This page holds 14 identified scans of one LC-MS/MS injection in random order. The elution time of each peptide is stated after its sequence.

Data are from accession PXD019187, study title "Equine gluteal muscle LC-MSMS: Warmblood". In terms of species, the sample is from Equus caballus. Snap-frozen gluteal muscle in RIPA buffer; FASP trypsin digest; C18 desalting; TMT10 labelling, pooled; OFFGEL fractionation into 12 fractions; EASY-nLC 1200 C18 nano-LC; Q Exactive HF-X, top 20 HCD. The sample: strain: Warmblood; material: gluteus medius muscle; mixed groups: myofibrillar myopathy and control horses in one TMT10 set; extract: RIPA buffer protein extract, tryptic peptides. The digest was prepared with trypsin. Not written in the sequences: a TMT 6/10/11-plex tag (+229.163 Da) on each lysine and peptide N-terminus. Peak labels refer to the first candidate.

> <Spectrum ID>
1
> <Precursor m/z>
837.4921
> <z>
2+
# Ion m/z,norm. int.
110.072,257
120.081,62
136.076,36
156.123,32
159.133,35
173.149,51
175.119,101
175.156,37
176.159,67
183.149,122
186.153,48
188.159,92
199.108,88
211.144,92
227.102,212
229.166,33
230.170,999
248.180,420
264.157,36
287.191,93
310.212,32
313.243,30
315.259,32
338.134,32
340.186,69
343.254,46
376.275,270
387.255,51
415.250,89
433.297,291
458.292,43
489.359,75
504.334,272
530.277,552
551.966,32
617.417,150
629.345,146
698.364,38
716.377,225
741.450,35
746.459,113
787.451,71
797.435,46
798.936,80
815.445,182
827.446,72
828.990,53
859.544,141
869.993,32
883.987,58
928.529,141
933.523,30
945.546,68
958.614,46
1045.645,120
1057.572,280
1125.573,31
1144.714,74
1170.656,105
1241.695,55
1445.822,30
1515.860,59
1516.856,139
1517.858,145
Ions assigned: 376.28: y1+ | 433.30: y2+ | 504.33: y3+ | 617.42: y4+ | 746.46: y5+ | 859.54: y6+ | 958.61: y7+ | 1045.65: y8+ | 1144.71: y9+ | 287.19: b1+ | 415.25: b2+ | 530.28: b3+ | 629.35: b4+ | 716.38: b5+ | 815.45: b6+ | 928.53: b7+ | 1057.57: b8+ | 1170.66: b9+ | 1241.70: b10+ | 698.36: b5-H2O+ | 797.44: b6-H2O+ | 387.26: a2+ | 787.45: a6+ | 230.17: cleaved tag
Ranking: {"GQDVSVLEIAGK": "99%"}
tR = 69.6 min

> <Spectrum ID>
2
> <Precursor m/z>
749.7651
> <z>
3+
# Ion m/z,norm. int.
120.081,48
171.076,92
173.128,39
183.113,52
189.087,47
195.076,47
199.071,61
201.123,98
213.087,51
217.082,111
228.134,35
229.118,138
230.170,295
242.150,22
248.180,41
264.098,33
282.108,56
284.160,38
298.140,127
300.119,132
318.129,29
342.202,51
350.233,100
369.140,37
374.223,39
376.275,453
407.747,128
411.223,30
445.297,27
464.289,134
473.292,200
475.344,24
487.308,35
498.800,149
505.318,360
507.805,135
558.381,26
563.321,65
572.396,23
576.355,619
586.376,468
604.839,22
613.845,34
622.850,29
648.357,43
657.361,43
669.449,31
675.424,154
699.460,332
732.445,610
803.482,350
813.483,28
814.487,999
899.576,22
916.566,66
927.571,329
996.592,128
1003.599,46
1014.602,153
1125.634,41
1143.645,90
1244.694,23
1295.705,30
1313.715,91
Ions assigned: 376.28: y1+ | 505.32: y2+ | 576.36: y3+ | 675.42: y4+ | 732.45: y5+ | 803.48: y6+ | 916.57: y7+ | 1003.60: y8+ | 374.22: b2+ | 473.29: b3+ | 586.38: b4+ | 699.46: b5+ | 814.49: b6+ | 927.57: b7+ | 1014.60: b8+ | 1143.65: b9+ | 1244.69: b10+ | 487.31: y2-H2O+ | 996.59: b8-H2O+ | 1125.63: b9-H2O+ | 1313.72: b11-H2O+ | 445.30: a3+ | 558.38: a4+ | 899.58: a7+ | 171.08: internal TS-H2O | 173.13: internal LS-CO | 183.11: internal LS-H2O | 189.09: internal TS | 199.07: internal SE-H2O | 201.12: internal LS | 217.08: internal SE | 228.13: internal AGV | 229.12: internal LD | 242.15: internal LAG | 300.12: internal SET-H2O | 318.13: internal SET | 342.20: internal LLD | 230.17: cleaved tag
Ranking: {"GSVLLDLSETSLAGVAEK": "99%"}
tR = 91.1 min

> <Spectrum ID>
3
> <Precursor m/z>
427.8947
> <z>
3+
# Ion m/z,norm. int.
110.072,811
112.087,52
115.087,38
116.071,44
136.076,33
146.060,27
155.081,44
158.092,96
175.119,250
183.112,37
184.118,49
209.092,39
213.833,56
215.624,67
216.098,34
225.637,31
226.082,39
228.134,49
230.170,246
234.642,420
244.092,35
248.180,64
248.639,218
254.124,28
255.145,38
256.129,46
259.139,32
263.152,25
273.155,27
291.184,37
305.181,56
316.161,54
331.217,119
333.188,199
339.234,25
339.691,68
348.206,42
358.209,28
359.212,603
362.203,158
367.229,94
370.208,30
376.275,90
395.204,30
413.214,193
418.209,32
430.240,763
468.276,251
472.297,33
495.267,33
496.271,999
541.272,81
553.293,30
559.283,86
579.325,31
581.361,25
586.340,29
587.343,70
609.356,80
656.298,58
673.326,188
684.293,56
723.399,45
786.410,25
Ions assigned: 175.12: y1+ | 333.19: y3+ | 430.24: y4+ | 215.62: y4++ | 559.28: y5+ | 673.33: y6+ | 786.41: y7+ | 359.21: b1+ | 496.27: b2+ | 248.64: b2++ | 609.36: b3+ | 305.18: b3++ | 723.40: b4+ | 362.20: b4++ | 158.09: y1-NH3+ | 259.14: y2-NH3+ | 316.16: y3-NH3+ | 413.21: y4-NH3+ | 541.27: y5-H2O+ | 656.30: y6-NH3+ | 418.21: b5-NH3++ | 331.22: a1+ | 468.28: a2+ | 581.36: a3+ | 155.08: internal PG | 216.10: internal NE-CO | 226.08: internal NE-H2O | 228.13: internal LN | 244.09: internal NE | 256.13: internal PGT | 110.07: immonium H | 112.09: immonium R-NH3 | 230.17: cleaved tag
Ranking: {"EHLNEPGTR": "99%"}
tR = 24.0 min

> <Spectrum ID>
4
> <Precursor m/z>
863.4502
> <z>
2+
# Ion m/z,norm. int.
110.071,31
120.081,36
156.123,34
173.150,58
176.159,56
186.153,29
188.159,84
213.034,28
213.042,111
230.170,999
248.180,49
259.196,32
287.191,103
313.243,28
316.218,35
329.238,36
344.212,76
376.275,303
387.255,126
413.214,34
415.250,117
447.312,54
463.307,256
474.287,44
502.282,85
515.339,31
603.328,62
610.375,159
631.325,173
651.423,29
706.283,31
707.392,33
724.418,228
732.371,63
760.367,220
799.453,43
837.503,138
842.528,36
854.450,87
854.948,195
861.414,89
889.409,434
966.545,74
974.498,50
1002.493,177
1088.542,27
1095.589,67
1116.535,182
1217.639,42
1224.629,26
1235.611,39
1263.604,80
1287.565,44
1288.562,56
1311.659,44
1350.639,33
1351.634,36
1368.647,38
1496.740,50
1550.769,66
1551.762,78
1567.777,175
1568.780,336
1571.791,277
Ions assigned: 376.28: y1+ | 463.31: y2+ | 610.38: y3+ | 724.42: y4+ | 837.50: y5+ | 966.55: y6+ | 1095.59: y7+ | 1224.63: y8+ | 1311.66: y9+ | 287.19: b1+ | 344.21: b2+ | 415.25: b3+ | 502.28: b4+ | 631.33: b5+ | 760.37: b6+ | 889.41: b7+ | 1002.49: b8+ | 1116.54: b9+ | 1263.60: b10+ | 1350.64: b11+ | 707.39: y4-NH3+ | 259.20: a1+ | 316.22: a2+ | 387.26: a3+ | 474.29: a4+ | 603.33: a5+ | 732.37: a6+ | 861.41: a7+ | 974.50: a8+ | 1088.54: a9+ | 1235.61: a10+ | 854.45: prec-H2O++ | 854.95: prec-NH3++ | 120.08: immonium F | 230.17: cleaved tag | 1351.63: b11+ iso1
Ranking: {"GGASEEEINFSK": "99%"}
tR = 55.6 min

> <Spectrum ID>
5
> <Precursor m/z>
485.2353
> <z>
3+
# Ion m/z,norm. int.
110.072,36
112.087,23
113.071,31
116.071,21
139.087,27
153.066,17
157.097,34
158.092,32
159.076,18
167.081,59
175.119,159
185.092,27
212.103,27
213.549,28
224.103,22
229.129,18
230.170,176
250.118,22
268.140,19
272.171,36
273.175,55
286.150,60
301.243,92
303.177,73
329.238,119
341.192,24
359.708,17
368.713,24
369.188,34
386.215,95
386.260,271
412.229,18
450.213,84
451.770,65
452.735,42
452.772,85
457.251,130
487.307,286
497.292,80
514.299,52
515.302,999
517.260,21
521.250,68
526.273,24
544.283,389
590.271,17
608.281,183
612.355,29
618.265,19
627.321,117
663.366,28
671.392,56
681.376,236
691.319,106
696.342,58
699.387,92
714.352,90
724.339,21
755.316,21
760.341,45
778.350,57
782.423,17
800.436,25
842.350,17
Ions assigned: 175.12: y1+ | 303.18: y2+ | 450.21: y3+ | 521.25: y4+ | 608.28: y5+ | 755.32: y6+ | 842.35: y7+ | 329.24: b1+ | 386.26: b2+ | 515.30: b3+ | 612.36: b4+ | 699.39: b5+ | 158.09: y1-NH3+ | 286.15: y2-NH3+ | 386.22: y3-CH4SO+ | 457.25: y4-CH4SO+ | 544.28: y5-CH4SO+ | 590.27: y5-H2O+ | 691.32: y6-CH4SO+ | 778.35: y7-CH4SO+ | 497.29: b3-H2O+ | 681.38: b5-H2O+ | 782.42: b6-CH4SO+ | 301.24: a1+ | 487.31: a3+ | 671.39: a5+ | 157.10: internal PS-CO | 159.08: internal SA | 167.08: internal PS-H2O | 185.09: internal PS | 112.09: immonium R-NH3 | 230.17: cleaved tag
Ranking: {"VGEPSM(+15.99)SAM(+15.99)QR": "99%"}
tR = 28.3 min

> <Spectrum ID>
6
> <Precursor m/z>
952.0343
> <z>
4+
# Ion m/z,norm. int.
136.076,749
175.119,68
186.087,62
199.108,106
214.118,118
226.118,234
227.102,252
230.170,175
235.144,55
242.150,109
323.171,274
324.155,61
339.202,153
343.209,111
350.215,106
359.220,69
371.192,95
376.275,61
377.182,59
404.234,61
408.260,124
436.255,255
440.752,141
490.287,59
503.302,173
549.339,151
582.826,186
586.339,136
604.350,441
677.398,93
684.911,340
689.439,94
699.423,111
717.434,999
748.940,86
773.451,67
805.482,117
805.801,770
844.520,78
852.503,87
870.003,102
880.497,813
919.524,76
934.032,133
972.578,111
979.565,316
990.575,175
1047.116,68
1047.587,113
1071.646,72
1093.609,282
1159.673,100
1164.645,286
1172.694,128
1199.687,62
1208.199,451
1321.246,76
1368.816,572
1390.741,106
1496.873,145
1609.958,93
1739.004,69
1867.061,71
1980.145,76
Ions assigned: 175.12: y1+ | 343.21: y3+ | 844.52: y6+ | 972.58: y7+ | 1071.65: y8+ | 1172.69: y9+ | 1368.82: y11+ | 684.91: y11++ | 1496.87: y12+ | 748.94: y12++ | 1609.96: y13+ | 805.48: y13++ | 1739.00: y14+ | 870.00: y14++ | 1867.06: y15+ | 934.03: y15++ | 1980.15: y16+ | 990.58: y16++ | 1047.12: y17++ | 1159.67: y19++ | 773.45: y19+++ | 1208.20: y20++ | 805.80: y20+++ | 1321.25: y22++ | 404.23: b2+ | 503.30: b3+ | 604.35: b4+ | 717.43: b5+ | 880.50: b6+ | 979.57: b7+ | 1093.61: b8+ | 1164.65: b9+ | 1390.74: b11+ | 1199.69: y20-NH3++ | 586.34: b4-H2O+ | 699.42: b5-H2O+ | 689.44: a5+ | 852.50: a6+ | 186.09: internal NA | 199.11: internal PE-CO | 214.12: internal VN | 226.12: internal PQ | 227.10: internal PE | 242.15: internal QI | 323.17: internal PPQ | 324.16: internal PEP | 339.20: internal PQI | 371.19: internal LQE | 377.18: internal YVN | 436.26: internal PPQI | 549.34: internal PPQIL | 677.40: internal PPQILQ | 136.08: immonium Y | 230.17: cleaved tag
Ranking: {"SSVTLYVNAPEPPQILQELQPVTVQSGKPAR": "99%"}
tR = 84.1 min

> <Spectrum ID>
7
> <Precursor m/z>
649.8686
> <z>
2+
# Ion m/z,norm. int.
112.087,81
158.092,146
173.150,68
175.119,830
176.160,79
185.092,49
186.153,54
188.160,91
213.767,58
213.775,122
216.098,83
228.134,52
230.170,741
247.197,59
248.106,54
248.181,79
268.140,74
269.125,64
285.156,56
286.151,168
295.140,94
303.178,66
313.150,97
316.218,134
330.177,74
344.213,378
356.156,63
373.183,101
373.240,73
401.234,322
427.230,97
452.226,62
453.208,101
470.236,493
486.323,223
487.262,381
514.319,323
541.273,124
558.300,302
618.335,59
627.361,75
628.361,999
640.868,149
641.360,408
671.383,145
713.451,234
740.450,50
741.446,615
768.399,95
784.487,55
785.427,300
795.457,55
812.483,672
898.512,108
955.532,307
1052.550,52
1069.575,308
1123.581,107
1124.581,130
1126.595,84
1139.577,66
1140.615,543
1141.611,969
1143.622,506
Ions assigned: 175.12: y1+ | 303.18: y2+ | 487.26: y4+ | 558.30: y5+ | 671.38: y6+ | 785.43: y7+ | 898.51: y8+ | 955.53: y9+ | 344.21: b1+ | 401.23: b2+ | 514.32: b3+ | 628.36: b4+ | 741.45: b5+ | 812.48: b6+ | 158.09: y1-NH3+ | 286.15: y2-NH3+ | 373.18: y3-NH3+ | 470.24: y4-NH3+ | 541.27: y5-NH3+ | 768.40: y7-NH3+ | 795.46: b6-NH3+ | 316.22: a1+ | 373.24: a2+ | 486.32: a3+ | 713.45: a5+ | 784.49: a6+ | 640.87: prec-H2O++ | 641.36: prec-NH3++ | 185.09: internal PS | 216.10: internal SQ | 228.13: internal IN | 285.16: internal GIN | 295.14: internal PSQ-H2O | 313.15: internal PSQ | 112.09: immonium R-NH3 | 230.17: cleaved tag
Ranking: {"NGINIAPSQR": "99%"}
tR = 40.4 min

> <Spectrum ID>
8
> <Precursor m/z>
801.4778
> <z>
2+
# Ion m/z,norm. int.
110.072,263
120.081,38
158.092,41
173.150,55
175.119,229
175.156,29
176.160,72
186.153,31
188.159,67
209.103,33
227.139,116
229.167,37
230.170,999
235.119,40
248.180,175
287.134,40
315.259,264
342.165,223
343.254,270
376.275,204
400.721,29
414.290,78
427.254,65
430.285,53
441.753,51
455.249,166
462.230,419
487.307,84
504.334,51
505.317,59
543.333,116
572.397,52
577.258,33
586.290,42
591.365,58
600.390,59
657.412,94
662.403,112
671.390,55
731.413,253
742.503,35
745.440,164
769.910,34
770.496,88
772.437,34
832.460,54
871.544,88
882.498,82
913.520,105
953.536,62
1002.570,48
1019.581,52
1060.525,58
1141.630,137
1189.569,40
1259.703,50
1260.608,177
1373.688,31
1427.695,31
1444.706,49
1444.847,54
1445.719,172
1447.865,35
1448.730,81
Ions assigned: 376.28: y1+ | 505.32: y2+ | 731.41: y4+ | 832.46: y5+ | 1002.57: y7+ | 1259.70: y10+ | 343.25: b1+ | 430.29: b2+ | 487.31: b3+ | 600.39: b4+ | 657.41: b5+ | 770.50: b6+ | 871.54: b7+ | 315.26: a1+ | 572.40: a4+ | 742.50: a6+ | 230.17: cleaved tag
Ranking: {"ISGLGLTPEEK": "99%"}
Probable co-eluting peptide: IAEQELLDASER [z=2] - 175.12: y1+ | 414.29: b2+ | 462.23: y4+ | 543.33: b3+ | 577.26: y5+ | 671.39: b4+ | 913.52: b6+ | 1060.53: y9+ | 1141.63: b8+ | 1189.57: y10+ | 1260.61: y11+
tR = 65.5 min

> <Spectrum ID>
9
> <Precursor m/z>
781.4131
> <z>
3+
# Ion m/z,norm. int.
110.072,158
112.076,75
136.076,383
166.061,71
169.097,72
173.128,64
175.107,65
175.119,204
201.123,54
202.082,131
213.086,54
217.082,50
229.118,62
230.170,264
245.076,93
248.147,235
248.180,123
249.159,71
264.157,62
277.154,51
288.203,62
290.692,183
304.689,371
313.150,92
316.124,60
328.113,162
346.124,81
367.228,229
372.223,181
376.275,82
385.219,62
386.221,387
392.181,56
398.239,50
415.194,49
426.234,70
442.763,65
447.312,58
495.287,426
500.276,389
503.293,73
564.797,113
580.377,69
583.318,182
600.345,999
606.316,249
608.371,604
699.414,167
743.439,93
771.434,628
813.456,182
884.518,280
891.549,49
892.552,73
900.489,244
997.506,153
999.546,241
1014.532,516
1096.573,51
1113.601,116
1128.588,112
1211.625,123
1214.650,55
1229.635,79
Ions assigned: 175.12: y1+ | 288.20: y2+ | 503.29: y4+ | 600.35: y5+ | 699.41: y6+ | 813.46: y7+ | 900.49: y8+ | 1014.53: y9+ | 1113.60: y10+ | 1214.65: y11+ | 367.23: b1+ | 495.29: b2+ | 248.15: b2++ | 608.37: b3+ | 304.69: b3++ | 771.43: b4+ | 386.22: b4++ | 884.52: b5+ | 442.76: b5++ | 999.55: b6+ | 500.28: b6++ | 1128.59: b7+ | 564.80: b7++ | 1229.64: b8+ | 385.22: y3-NH3+ | 583.32: y5-NH3+ | 997.51: y9-NH3+ | 1096.57: y10-NH3+ | 1211.63: b8-H2O+ | 606.32: b8-H2O++ | 580.38: a3+ | 743.44: a4+ | 173.13: internal TV-CO | 201.12: internal TV | 202.08: internal NS | 217.08: internal DE-CO | 229.12: internal ID | 245.08: internal DE | 249.16: internal LY-CO | 277.15: internal LY | 313.15: internal PTN | 316.12: internal NSN | 328.11: internal DET-H2O | 346.12: internal DET | 392.18: internal YID | 415.19: internal VNSN | 426.23: internal PTNI | 110.07: immonium H | 136.08: immonium Y | 230.17: cleaved tag
Ranking: {"HQLYIDETVNSNVPTNIR": "99%"}
tR = 57.6 min

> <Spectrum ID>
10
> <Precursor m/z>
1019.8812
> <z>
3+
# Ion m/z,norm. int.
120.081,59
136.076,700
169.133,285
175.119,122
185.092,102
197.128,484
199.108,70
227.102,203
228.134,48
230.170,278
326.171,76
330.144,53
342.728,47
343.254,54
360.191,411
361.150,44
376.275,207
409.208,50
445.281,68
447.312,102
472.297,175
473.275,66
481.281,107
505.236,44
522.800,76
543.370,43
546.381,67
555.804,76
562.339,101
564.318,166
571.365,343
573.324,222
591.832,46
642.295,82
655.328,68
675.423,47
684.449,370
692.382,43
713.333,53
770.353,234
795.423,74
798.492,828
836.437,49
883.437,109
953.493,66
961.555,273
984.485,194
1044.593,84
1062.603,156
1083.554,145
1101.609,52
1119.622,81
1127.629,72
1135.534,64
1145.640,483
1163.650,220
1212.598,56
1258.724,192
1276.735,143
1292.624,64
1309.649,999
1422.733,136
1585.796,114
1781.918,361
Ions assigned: 175.12: y1+ | 505.24: y4+ | 642.30: y5+ | 713.33: y6+ | 770.35: y7+ | 883.44: y8+ | 984.49: y9+ | 1083.55: y10+ | 1212.60: y11+ | 1309.65: y12+ | 655.33: y12++ | 1422.73: y13+ | 1585.80: y14+ | 1781.92: y16+ | 343.25: b1+ | 472.30: b2+ | 571.37: b3+ | 684.45: b4+ | 798.49: b5+ | 961.56: b6+ | 1062.60: b7+ | 1163.65: b8+ | 1276.74: b9+ | 1292.62: y12-NH3+ | 1044.59: b7-H2O+ | 1145.64: b8-H2O+ | 1258.72: b9-H2O+ | 543.37: a3+ | 169.13: internal PV-CO | 197.13: internal PV | 199.11: internal PE-CO | 227.10: internal PE | 228.13: internal LN | 326.17: internal PEV | 360.19: internal PVY | 473.28: internal IPVY | 136.08: immonium Y | 230.17: cleaved tag
Ranking: {"LEVLNYTTIPVYLPEVTIGAHQSDR": "99%"}
tR = 92.7 min

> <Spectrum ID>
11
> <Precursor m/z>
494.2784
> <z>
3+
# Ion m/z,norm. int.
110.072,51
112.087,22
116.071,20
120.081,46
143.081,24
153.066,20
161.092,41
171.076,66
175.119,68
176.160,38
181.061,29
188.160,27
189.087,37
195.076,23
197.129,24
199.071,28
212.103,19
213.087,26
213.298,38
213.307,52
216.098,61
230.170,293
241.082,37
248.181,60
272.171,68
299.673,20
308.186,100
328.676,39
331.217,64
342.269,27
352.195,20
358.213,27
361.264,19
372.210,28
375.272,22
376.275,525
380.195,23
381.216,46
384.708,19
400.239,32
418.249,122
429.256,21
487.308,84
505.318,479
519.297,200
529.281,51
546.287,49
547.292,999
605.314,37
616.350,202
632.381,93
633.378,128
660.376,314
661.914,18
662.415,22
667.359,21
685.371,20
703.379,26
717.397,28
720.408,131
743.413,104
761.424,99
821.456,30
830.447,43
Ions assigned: 376.28: y1+ | 505.32: y2+ | 633.38: y3+ | 720.41: y4+ | 821.46: y5+ | 331.22: b1+ | 418.25: b2+ | 547.29: b3+ | 660.38: b4+ | 761.42: b5+ | 487.31: y2-H2O+ | 616.35: y3-NH3+ | 308.19: y3-H2O++ | 703.38: y4-NH3+ | 352.20: y4-NH3++ | 400.24: b2-H2O+ | 529.28: b3-H2O+ | 743.41: b5-H2O+ | 830.45: b6-H2O+ | 519.30: a3+ | 632.38: a4+ | 161.09: internal TS-CO | 171.08: internal TS-H2O | 189.09: internal TS | 216.10: internal SQ | 230.17: cleaved tag
Ranking: {"TSEITSQEK": "99%"}
tR = 39.6 min

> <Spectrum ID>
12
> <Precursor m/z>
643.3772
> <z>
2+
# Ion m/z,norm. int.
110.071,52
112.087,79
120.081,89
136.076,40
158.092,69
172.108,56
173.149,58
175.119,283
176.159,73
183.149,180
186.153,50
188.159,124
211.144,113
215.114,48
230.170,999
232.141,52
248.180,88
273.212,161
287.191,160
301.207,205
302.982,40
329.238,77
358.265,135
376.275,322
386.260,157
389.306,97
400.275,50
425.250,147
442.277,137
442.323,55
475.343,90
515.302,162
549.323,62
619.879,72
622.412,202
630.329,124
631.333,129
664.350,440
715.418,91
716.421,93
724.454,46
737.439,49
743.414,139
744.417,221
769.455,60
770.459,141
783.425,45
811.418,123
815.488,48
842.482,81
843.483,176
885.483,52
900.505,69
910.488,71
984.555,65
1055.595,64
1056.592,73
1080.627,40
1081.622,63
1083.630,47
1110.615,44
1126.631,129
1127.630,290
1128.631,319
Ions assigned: 376.28: y1+ | 475.34: y2+ | 622.41: y3+ | 737.44: y4+ | 900.51: y5+ | 287.19: b1+ | 386.26: b2+ | 549.32: b3+ | 664.35: b4+ | 811.42: b5+ | 910.49: b6+ | 358.27: a2+ | 783.43: a5+ | 120.08: immonium F | 136.08: immonium Y | 230.17: cleaved tag
Ranking: {"GVYDFVK": "99%"}
tR = 64.2 min

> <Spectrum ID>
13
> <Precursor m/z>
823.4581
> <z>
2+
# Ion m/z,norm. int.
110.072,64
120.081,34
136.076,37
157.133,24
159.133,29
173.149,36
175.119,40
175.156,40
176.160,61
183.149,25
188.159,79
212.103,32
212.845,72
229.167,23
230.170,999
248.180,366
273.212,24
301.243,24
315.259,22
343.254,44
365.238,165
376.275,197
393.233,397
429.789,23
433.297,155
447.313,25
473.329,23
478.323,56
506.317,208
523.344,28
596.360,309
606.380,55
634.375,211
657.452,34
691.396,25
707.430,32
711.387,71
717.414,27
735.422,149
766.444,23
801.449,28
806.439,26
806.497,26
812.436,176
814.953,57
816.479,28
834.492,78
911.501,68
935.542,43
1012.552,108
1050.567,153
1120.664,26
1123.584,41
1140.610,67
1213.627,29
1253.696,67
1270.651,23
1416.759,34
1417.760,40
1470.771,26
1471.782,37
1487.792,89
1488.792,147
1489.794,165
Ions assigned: 376.28: y1+ | 433.30: y2+ | 596.36: y3+ | 711.39: y4+ | 812.44: y5+ | 911.50: y6+ | 1012.55: y7+ | 1140.61: y8+ | 1253.70: y9+ | 393.23: b1+ | 506.32: b2+ | 634.38: b3+ | 735.42: b4+ | 834.49: b5+ | 935.54: b6+ | 1050.57: b7+ | 1213.63: b8+ | 1270.65: b9+ | 1123.58: y8-NH3+ | 717.41: b4-H2O+ | 816.48: b5-H2O+ | 365.24: a1+ | 478.32: a2+ | 606.38: a3+ | 707.43: a4+ | 806.50: a5+ | 814.95: prec-NH3++ | 136.08: immonium Y | 230.17: cleaved tag
Ranking: {"YLQTVTDYGK": "99%"}
tR = 64.9 min

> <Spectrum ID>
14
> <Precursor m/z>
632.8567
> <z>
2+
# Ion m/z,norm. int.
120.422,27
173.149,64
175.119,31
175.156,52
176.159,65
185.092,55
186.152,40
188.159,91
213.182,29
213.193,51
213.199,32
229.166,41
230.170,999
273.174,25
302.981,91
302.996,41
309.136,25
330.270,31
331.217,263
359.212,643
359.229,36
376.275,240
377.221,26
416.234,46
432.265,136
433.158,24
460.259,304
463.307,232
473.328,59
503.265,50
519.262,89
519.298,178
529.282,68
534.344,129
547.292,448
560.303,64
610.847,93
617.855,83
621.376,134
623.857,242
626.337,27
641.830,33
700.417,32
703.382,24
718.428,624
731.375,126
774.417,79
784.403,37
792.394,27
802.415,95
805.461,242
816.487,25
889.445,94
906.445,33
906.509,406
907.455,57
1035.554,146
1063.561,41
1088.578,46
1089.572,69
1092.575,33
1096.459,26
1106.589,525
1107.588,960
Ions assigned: 376.28: y1+ | 463.31: y2+ | 534.34: y3+ | 621.38: y4+ | 718.43: y5+ | 805.46: y6+ | 906.51: y7+ | 359.21: b1+ | 460.26: b2+ | 547.29: b3+ | 731.38: b5+ | 802.42: b6+ | 889.45: b7+ | 700.42: y5-H2O+ | 529.28: b3-H2O+ | 626.34: b4-H2O+ | 784.40: b6-H2O+ | 331.22: a1+ | 432.27: a2+ | 519.30: a3+ | 703.38: a5+ | 774.42: a6+ | 623.86: prec-H2O++ | 185.09: internal SP | 230.17: cleaved tag
Ranking: {"ETSPSASK": "99%"}
tR = 28.2 min